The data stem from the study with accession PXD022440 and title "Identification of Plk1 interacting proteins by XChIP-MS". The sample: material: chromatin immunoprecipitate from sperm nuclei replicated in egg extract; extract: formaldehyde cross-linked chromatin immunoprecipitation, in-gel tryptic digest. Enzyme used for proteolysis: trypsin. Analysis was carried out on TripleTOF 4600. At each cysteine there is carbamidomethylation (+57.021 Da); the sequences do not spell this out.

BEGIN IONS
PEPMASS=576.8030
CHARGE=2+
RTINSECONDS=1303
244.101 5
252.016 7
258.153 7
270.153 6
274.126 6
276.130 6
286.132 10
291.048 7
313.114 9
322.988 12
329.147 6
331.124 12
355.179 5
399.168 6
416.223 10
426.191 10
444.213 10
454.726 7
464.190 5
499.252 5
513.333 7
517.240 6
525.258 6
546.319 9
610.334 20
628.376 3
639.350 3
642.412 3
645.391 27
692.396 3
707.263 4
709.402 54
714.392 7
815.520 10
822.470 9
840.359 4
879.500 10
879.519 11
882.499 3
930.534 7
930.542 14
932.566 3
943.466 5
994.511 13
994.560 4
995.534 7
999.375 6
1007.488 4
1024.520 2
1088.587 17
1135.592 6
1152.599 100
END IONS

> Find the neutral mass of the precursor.
With 1.00728 as the proton mass, (m/z − 1.00728) × 2 = 1151.591 Da.

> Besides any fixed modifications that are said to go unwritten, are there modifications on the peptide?
Yes, report oxidation on M9.

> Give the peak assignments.
610.334: y5 | 709.402: y6 | 822.470: y7 | 879.500: y8 | 994.511: y9 | 331.124: b4 | 444.213: b5 | 645.391: y6-CH4SO | 930.534: y9-CH4SO | 313.114: b4-H2O | 426.191: b5-H2O | 525.258: b6-H2O | 1152.599: precursor

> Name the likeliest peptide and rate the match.
SADGIVSTM[Oxidation]KK
Confidence: 99%

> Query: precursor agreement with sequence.
The theoretical value, m/z 576.8001, yields a relative error of +5.0 ppm.